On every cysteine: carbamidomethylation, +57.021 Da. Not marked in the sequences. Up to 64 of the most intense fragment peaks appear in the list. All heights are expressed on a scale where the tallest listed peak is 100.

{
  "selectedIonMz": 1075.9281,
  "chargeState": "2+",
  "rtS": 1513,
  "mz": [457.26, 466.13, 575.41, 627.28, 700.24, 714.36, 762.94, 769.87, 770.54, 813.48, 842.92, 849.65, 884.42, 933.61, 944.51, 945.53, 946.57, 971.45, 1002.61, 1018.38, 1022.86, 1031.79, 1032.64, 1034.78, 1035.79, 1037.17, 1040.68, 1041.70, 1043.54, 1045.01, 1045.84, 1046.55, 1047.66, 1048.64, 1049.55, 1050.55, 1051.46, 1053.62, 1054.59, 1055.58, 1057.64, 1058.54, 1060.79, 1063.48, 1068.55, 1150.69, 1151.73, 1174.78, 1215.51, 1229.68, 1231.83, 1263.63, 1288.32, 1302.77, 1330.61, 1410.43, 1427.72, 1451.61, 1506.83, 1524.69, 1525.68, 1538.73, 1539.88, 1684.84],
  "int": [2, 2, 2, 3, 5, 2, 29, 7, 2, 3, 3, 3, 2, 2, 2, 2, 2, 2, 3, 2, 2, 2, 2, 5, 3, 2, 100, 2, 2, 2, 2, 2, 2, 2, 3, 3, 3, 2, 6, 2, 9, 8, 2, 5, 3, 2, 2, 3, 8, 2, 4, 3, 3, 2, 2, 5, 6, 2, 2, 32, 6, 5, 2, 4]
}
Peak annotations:
* 700.24 = y5
* 813.48 = y6 +L
* 884.42 = y7 +A
* 1068.55 = y9 +PS
* 1215.51 = y10 +F
* 1330.61 = y11 +D
* 1427.72 = y12 +P
* 714.36 = y12++
* 1524.69 = y13 +P
* 762.94 = y13++
* 1684.84 = y14 +C
* 842.92 = y14++
* 627.28 = b4
* 1451.61 = b12
* 1050.55 = y9-H2O
* 1525.68 = y13 iso1
Candidate sequences:
- E[+14.0157]CYCPPDFPSALYCDSR 0.90
Calculated monoisotopic mass: 2149.8543 Da; Intensity explained: 32%; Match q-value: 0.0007; Source protein: Prolargin (PRELP, P51888); Observed mass: 2149.842 Da; Stretches of unproven order: E1-Y3, P9-S10, Y13-R17

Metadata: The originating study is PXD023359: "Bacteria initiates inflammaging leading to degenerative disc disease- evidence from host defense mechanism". This one is from Homo sapiens. Sample conditions: clinical group: herniated disc. Digested with trypsin. These are CID spectra acquired on LTQ Orbitrap Velos. Fragments were measured at unit resolution, so match them within 0.5 m/z.